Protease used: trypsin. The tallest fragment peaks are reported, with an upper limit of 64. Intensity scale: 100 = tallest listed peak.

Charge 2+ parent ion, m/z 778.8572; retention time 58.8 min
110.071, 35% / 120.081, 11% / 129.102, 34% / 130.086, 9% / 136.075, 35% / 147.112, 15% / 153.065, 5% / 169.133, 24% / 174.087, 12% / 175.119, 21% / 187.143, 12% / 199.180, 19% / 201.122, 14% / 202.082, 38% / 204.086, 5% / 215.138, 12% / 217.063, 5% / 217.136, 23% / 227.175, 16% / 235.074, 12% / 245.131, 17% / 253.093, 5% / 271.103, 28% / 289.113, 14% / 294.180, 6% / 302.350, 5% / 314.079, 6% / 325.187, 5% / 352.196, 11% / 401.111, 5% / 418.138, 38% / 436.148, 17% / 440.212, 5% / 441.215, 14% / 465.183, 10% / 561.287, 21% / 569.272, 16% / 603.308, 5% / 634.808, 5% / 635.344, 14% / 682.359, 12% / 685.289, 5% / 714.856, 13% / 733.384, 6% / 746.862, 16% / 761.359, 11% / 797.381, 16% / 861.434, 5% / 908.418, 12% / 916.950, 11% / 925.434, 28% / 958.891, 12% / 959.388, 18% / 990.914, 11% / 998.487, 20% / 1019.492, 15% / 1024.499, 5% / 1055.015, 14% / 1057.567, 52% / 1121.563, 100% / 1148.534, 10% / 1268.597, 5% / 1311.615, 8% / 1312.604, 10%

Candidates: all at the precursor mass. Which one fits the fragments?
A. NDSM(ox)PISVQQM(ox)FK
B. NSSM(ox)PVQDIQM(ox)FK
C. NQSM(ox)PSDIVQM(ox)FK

B, namely NSSM(ox)PVQDIQM(ox)FK. Matched ions (b and y): 4 for A, 15 for B and 4 for C.

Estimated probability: 99%
Marked peaks:
120.081: imm(F)
129.102: y1-H2O
130.086: y1-NH3
147.112: y1
174.087: a2
202.082: b2
217.063: SM(ox)-H2O internal
235.074: SM(ox) internal
271.103: b3-H2O
289.113: b3
294.180: y2
325.187: PVQ internal
418.138: b4-H2O
436.148: b4
440.212: PVQD internal
441.215: y3
561.287: y9(2+)
569.272: y4
634.808: y10(2+)
682.359: y5
733.384: y6-CH4SO
797.381: y6
908.418: y7-NH3
925.434: y7
1024.499: y8
1057.567: y9-CH4SO
1121.563: y9
1268.597: y10